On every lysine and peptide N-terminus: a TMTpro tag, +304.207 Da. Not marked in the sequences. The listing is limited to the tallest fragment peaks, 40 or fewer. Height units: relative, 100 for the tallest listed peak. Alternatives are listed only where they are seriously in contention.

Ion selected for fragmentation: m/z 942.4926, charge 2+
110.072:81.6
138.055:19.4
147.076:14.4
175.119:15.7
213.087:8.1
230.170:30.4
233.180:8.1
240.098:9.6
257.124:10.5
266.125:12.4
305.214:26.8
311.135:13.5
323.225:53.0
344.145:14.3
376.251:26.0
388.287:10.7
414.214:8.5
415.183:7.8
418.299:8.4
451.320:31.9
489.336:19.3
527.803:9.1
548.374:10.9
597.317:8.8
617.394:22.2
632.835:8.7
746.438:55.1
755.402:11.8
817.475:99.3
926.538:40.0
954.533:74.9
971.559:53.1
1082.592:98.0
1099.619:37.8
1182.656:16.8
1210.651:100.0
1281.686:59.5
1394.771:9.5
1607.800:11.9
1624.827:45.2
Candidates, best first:
1. ALQEAHQQALDDLQ (prob. 99%)
Chemical formula: C74[13C]7H131N21[15N]2O28; Error: -0.2 ppm; Intensity explained: 73%; Backbone bonds with an ion: 13 of 13; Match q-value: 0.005; Peptide ends: one end was not made by the enzyme
Fragment ions: 147.076 -> y(1) | 376.251 -> b(1) | 489.336 -> b(2) | 617.394 -> b(3) | 746.438 -> b(4) | 817.475 -> b(5) | 954.533 -> b(6) | 1082.592 -> b(7) | 1210.651 -> b(8) | 1281.686 -> b(9) | 1394.771 -> b(10) | 755.402 -> b(11)^2 | 1624.827 -> b(12) | 597.317 -> b(8)-17^2 | 632.835 -> b(9)-17^2 | 1607.800 -> b(12)-17 | 926.538 -> a(6) | 1182.656 -> a(8) | 257.124 -> int QQ | 266.125 -> int HQ | 344.145 -> int LDD | 415.183 -> int ALDD | 110.072 -> imm H | 305.214 -> tag ion

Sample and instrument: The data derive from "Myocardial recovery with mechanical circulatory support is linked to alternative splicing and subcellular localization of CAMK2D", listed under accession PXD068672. Source species: Homo sapiens. The study looks for molecular signatures of myocardial recovery after left ventricular assist device (LVAD) support in heart failure. Paired pre- and post-LVAD left ventricular samples from responders and non-responders, plus non-failing control hearts, were profiled by TMTpro quantitative proteomics and phosphoproteomics. The sample: material: left ventricular myocardium. The digest was prepared with trypsin. MS instrument: Q Exactive HF-X. Multiply charged fragments may be listed at their singly charged m/z, since the data were charge-deconvoluted.